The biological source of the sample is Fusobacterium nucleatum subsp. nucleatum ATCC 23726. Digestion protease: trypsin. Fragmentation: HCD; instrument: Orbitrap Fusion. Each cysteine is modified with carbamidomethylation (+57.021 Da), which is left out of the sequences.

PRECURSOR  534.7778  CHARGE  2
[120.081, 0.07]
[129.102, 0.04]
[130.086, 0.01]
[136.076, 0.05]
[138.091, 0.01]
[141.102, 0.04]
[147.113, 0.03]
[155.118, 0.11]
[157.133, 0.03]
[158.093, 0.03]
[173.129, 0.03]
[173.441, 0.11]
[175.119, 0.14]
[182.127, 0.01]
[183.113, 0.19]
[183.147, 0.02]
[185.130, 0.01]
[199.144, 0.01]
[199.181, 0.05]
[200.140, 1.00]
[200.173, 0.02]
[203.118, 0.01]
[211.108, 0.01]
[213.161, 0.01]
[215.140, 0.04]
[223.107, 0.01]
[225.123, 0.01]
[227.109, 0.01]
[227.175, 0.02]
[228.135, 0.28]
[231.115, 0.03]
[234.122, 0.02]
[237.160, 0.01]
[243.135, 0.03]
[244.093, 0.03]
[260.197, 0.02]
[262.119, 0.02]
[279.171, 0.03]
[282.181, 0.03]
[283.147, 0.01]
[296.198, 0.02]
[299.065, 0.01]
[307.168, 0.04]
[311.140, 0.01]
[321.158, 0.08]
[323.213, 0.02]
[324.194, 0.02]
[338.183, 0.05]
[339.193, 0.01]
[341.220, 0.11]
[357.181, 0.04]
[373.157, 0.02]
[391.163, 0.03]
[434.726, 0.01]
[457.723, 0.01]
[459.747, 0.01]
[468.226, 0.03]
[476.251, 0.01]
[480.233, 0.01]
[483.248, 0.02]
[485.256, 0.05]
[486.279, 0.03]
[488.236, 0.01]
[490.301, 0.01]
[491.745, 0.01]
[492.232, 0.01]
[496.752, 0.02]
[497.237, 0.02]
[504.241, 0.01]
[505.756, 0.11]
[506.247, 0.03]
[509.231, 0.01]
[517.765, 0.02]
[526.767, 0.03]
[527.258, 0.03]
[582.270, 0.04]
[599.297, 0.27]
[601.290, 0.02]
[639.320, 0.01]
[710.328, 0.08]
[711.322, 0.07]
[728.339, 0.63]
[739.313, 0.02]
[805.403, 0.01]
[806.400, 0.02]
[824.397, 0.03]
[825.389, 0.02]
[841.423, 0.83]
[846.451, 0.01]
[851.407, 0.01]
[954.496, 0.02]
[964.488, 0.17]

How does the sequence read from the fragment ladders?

With a charge of 2+, the precursor at m/z 534.7778 amounts to 1067.541 Da as a neutral molecule.

y fragments, read from the C-terminus, starting with one water and one proton (19.018):
y1 175.119: +156.101 = R
y2 338.183: +163.064 = Y
y3 485.256: +147.073 = F
y4 599.297: +114.041 = N
y5 728.339: +129.042 = E
y6 841.423: +113.084 = L/I
Delta mass, final y ion to intact peptide (MH+): 227.13 = possibly A + R, or L/I + N, or Q + V (order not shown)

The b series is read from the N-terminus and starts from a proton (1.007):
b2 228.135: +227.128 = possibly A + R, or L/I + N, or Q + V (order not shown)
b3 341.220: +113.085 = L/I

Sequence with mass gaps: [227.128 Da]LENFYR. L stands for leucine or isoleucine, which have the same mass.

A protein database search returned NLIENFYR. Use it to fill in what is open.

227.128: NL, 227.127 by calculation
The peptide's calculated mass is 1067.540 Da.

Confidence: firm
Marked peaks: 175.119: y1 | 338.183: y2 | 485.256: y3 | 599.297: y4 | 728.339: y5 | 841.423: y6 | 228.135: b2 | 341.220: b3 | 158.093: y1-NH3 | 321.158: y2-NH3 | 468.226: y3-NH3 | 582.270: y4-NH3 | 710.328: y5-H2O | 824.397: y6-NH3 | 211.108: b2-NH3 | 323.213: b3-H2O | 324.194: b3-NH3 | 200.140: a2 | 199.181: LI-CO internal | 215.140: IE-CO internal | 225.123: IE-H2O internal | 227.175: LI internal | 243.135: IE internal | 244.093: EN internal | 262.119: NF internal | 283.147: FY-CO internal | 311.140: FY internal | 357.181: IEN internal | 391.163: ENF internal | 120.081: F immonium | 136.076: Y immonium